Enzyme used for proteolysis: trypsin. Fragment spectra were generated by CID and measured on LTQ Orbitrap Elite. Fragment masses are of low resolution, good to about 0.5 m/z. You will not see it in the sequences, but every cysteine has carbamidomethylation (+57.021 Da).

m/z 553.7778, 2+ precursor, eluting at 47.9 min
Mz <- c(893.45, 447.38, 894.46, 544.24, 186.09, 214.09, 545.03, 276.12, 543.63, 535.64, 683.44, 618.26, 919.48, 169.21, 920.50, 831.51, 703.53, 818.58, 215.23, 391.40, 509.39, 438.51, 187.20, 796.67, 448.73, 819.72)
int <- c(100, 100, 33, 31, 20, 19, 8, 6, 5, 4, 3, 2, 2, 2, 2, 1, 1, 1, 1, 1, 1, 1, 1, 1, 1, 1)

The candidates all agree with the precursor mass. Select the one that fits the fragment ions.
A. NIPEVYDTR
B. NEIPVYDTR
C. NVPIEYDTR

C.

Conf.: confident
Assignments: y2 (276.12); y5 (683.44); y7 (893.45); y7^2+ (447.38); b2 (214.09); b7 (831.51); b5-H2O (535.64); a2 (186.09); y7 M+1 (894.46)